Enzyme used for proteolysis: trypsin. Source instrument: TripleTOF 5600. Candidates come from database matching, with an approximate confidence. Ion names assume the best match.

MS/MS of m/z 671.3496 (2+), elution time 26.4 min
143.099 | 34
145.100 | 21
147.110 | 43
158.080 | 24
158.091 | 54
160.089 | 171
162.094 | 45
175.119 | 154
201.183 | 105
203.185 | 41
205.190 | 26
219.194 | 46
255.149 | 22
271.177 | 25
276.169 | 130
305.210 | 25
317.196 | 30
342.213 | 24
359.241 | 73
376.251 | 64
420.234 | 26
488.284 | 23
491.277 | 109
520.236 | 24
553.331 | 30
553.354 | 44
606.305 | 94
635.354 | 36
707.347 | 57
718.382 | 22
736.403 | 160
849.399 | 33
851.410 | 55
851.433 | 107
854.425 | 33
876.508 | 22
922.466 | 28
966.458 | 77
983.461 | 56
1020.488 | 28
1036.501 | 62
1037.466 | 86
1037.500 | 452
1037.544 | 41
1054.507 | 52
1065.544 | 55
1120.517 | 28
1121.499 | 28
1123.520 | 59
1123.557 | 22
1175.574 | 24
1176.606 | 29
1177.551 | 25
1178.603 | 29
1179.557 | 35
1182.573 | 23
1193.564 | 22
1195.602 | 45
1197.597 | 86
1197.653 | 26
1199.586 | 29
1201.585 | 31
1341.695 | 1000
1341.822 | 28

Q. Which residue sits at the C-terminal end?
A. Arginine, i.e. R.

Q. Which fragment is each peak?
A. 175.119 [y1 +R], 359.241 [y3 +AL], 488.284 [y4 +E], 635.354 [y5 +F], 736.403 [y6 +T], 851.433 [y7 +D], 966.458 [y8 +D], 376.251 [b1 +(+304.21)-A], 491.277 [b2 +D], 606.305 [b3 +D], 707.347 [b4 +T], 854.425 [b5 +F], 983.461 [b6 +E], 1054.507 [b7 +A], 158.091 [y1-NH3], 271.177 [y2-NH3], 342.213 [y3-NH3], 718.382 [y6-H2O], 1036.501 [b7-H2O], 1341.695 [precursor]

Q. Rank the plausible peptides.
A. (+304.21)-ADDTFEALR, firm, 99%

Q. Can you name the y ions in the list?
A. y1, y3, y4, y5, y6, y7 and y8.

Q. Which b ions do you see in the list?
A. b1, b2, b3, b4, b5, b6 and b7.

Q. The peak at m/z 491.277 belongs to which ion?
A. m/z 491.277 corresponds to b2, i.e. the first 2 residues (AD), charge 1+.